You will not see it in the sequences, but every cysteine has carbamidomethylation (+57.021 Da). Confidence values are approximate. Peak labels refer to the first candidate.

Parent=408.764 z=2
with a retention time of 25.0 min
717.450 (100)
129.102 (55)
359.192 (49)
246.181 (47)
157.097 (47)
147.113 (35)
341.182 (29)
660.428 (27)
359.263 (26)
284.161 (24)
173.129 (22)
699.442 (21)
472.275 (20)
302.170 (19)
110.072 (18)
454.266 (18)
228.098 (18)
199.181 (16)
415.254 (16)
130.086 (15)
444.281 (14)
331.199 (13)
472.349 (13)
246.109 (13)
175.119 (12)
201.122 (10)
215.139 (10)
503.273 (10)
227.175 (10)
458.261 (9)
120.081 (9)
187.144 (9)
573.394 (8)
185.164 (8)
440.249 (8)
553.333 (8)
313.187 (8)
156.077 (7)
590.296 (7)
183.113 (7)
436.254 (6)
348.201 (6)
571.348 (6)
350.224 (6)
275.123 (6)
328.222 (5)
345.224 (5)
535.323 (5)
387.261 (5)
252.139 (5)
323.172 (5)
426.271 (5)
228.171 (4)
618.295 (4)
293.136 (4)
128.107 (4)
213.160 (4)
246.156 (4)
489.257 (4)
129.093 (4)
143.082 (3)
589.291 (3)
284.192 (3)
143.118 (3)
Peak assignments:
129.102 a2
130.086 y1-NH3
147.113 y1
157.097 b2
185.164 int. IV-CO
187.144 int. TL-CO
199.181 int. LI-CO
213.160 int. IV
215.139 int. TL
227.175 int. LI
228.098 int. GST-H2O
228.171 y2-H2O
246.109 int. GST
246.181 y2
284.161 int. STL-H2O
302.170 int. STL
328.222 int. TLI
350.224 y7-H2O 2+
359.192 int. GSTL
359.263 y3
415.254 int. STLI
440.249 b5-H2O
458.261 b5
472.349 y4
553.333 b6-H2O
571.348 b6
573.394 y5
660.428 y6
699.442 y7-H2O
717.450 y7
Putative IDs:
1. VGSTLIVK - 0.90
2. TIVSGLVK - 0.05
Different peptides fit this precursor.
Elemental formula: C37H69N9O11 | Monoisotopic mass: 815.5117 Da | Bonds covered: 7 of 7

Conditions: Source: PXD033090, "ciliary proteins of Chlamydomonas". Derived from Chlamydomonas reinhardtii. Conditions of this sample: strain: 21gr (CC-1690, mt+); genotype: wild type; material: cilia. Protease for the digest: trypsin. Instrument = Q Exactive HF; fragmentation = HCD.